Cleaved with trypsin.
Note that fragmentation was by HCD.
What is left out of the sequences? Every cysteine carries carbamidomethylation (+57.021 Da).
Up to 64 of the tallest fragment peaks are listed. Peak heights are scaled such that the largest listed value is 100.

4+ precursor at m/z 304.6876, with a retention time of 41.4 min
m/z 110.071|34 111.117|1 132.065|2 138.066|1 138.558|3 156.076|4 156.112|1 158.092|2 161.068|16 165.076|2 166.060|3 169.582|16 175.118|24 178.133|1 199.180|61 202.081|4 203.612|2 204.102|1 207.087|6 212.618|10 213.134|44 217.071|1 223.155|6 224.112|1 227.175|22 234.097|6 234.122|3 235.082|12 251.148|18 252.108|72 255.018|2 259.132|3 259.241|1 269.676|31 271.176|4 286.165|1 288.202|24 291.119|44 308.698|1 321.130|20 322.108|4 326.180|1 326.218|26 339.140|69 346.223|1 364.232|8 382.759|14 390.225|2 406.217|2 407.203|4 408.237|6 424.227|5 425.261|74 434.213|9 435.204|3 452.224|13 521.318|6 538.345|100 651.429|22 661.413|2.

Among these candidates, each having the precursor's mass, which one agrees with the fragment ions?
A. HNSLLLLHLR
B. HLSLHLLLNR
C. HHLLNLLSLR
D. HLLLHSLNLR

Best fit: A
b and y ions matched in the spectrum: 13 for A, 3 for B, 5 for C and 5 for D.

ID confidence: 0.99
Interpreted peaks: y4 (538.35) | y3 (425.26) | b2 (252.11) | b3 (339.14) | internal LL-CO (199.18) | y3 2+ (213.13) | imm(H) (110.07) | y4 2+ (269.68) | y5 2+ (326.22) | y1 (175.12) | y2 (288.20) | internal LL (227.18) | y5 (651.43) | b3-H2O (321.13) | internal LH (251.15) | b3-H2O 2+ (161.07) | y6 2+ (382.76) | b4 (452.22) | b2-NH3 (235.08) | b4-H2O (434.21) | internal LLH (364.23) | b2-H2O (234.10) | y3-NH3 (408.24) | b9 2+ (521.32) | internal LH-CO (223.16) | a4 (424.23) | y2-NH3 (271.18) | internal NS (202.08) | y1-NH3 (158.09) | a2 (224.11)